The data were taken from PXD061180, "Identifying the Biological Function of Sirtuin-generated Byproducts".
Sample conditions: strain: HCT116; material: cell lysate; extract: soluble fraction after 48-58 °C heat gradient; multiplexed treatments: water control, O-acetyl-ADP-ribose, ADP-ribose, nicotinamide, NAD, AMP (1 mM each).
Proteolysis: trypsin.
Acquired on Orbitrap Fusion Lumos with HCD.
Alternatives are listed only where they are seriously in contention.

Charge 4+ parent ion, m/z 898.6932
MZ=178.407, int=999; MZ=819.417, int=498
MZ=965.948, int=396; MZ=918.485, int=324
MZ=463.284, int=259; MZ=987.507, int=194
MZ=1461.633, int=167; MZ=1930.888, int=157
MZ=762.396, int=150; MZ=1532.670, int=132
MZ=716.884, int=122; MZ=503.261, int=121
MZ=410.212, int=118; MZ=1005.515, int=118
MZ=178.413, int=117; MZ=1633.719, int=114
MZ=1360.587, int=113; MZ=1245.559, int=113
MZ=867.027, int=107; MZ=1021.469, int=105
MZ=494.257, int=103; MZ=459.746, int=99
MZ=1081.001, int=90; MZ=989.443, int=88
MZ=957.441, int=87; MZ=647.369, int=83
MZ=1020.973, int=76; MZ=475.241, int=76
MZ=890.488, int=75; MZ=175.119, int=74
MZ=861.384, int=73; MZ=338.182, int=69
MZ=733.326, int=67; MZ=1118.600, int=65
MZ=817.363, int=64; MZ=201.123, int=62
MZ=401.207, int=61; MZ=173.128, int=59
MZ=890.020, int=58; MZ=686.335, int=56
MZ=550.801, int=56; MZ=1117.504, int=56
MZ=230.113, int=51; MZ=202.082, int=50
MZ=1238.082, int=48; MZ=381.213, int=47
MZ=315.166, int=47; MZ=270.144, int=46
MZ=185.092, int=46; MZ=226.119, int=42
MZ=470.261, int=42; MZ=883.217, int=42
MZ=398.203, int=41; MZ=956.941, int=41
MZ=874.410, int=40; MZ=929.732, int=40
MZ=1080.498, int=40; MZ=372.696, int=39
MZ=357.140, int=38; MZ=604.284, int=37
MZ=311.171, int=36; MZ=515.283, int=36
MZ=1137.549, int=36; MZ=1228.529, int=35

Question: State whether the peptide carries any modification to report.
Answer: Yes, the following: a TMTpro tag on the N-terminus.

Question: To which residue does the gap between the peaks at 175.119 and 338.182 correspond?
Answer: Measured gap 163.063 versus residue mass 163.063: a match to tyrosine (Y).

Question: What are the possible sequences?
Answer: [+304.2071]-GTPSDGVSLSNLTQPSLTATDQQQQEEHYR
Reliability: 0.99

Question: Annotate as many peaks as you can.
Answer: 173.13 is SL-CO internal; 175.12 is y1; 185.09 is PS internal; 201.12 is SL internal; 202.08 is SN internal; 226.12 is QP internal; 230.11 is TQ internal; 315.17 is LSN internal; 338.18 is y2; 357.14 is PSDG internal; 463.28 is b2; 470.26 is PSLTA internal; 475.24 is y3; 604.28 is y4; 647.37 is b4; 733.33 is y5; 762.40 is b5; 817.36 is y13++; 819.42 is b6; 861.38 is y6; 890.49 is a7; 918.49 is b7; 956.94 is y16-H2O++; 957.44 is y16-NH3++; 965.95 is y16++; 987.51 is b8-H2O; 989.44 is y7; 1005.52 is b8; 1020.97 is y17-H2O++; 1021.47 is y17-NH3++; 1080.50 is y18++; 1081.00 is y18++ isotope; 1117.50 is y8; 1118.60 is b9; 1228.53 is y9-NH3; 1245.56 is y9; 1360.59 is y10; 1461.63 is y11; 1532.67 is y12; 1633.72 is y13; 1930.89 is y16

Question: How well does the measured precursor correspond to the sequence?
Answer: The calculated m/z equals 898.6925; accordingly, the error equals +0.8 ppm.